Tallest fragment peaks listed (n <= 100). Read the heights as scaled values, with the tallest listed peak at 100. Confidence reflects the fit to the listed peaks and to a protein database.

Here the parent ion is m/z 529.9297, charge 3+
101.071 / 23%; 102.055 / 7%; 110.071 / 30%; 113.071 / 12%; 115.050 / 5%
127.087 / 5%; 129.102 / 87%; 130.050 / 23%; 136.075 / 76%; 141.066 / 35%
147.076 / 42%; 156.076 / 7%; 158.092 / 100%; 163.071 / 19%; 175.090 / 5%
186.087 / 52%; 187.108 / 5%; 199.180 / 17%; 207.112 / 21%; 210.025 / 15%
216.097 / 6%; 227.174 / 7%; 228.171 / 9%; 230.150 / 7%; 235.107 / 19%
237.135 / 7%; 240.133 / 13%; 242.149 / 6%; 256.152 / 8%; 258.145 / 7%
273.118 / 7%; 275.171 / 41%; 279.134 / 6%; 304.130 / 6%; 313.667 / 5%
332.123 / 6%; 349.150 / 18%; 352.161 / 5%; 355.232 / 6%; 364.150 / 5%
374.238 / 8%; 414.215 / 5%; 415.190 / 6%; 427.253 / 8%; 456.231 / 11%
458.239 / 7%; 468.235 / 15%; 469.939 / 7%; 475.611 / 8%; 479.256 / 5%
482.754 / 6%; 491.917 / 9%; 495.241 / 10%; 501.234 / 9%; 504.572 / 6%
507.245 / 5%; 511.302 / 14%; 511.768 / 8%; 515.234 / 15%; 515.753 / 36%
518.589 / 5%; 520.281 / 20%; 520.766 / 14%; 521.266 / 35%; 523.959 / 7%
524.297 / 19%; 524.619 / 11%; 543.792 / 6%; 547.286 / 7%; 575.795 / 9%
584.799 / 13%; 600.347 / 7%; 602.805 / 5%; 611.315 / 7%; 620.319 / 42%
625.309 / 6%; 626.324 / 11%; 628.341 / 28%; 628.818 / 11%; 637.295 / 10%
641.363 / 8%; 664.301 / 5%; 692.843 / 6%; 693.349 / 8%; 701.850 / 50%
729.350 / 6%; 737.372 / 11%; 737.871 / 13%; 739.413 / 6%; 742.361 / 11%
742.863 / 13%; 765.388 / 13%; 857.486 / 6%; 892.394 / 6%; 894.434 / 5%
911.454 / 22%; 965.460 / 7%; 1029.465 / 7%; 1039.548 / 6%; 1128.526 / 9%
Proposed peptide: NAYAEKGDIDHVKQ
Chance of being right: 0.99
Close rivals: -
Bonds covered: 12 of 13
Protein: Leucine-rich PPR motif-containing protein, mitochondrial (LRPPRC, P42704)
Organism: Homo sapiens
Assigned peaks: 101.07 (Imm-Q), 102.06 (Imm-E), 110.07 (Imm-H), 130.05 (y1-NH3), 136.08 (Imm-Y), 147.08 (y1), 158.09 (a2), 186.09 (b2), 207.11 (internal AY-CO), 228.17 (internal VK), 235.11 (internal AY), 237.14 (internal HV), 256.15 (y4 2+), 258.15 (y2-NH3), 275.17 (y2), 313.67 (y5 2+), 332.12 (b3-NH3), 349.15 (b3), 352.16 (internal DHV), 364.15 (internal YAE), 374.24 (y3), 456.23 (y8 2+), 468.24 (y12 3+), 491.92 (y13 3+), 511.30 (y4), 511.77 (y9-NH3 2+), 520.28 (y9 2+), 575.80 (y10-H2O 2+), 584.80 (y10 2+), 611.32 (y11-H2O 2+), 620.32 (y11 2+), 626.32 (y5), 692.84 (y12-H2O 2+), 693.35 (y12-H2O 2+ 13C), 701.85 (y12 2+), 737.37 (y13 2+), 737.87 (y13 2+ 13C), 739.41 (y6), 894.43 (y8-NH3), 911.45 (y8), 1039.55 (y9)

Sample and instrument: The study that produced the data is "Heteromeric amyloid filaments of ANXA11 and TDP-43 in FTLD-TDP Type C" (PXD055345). The biological source of the sample is Homo sapiens. Digestion of the proteins employed chymotrypsin. Data were collected with HCD fragmentation on Q Exactive Plus.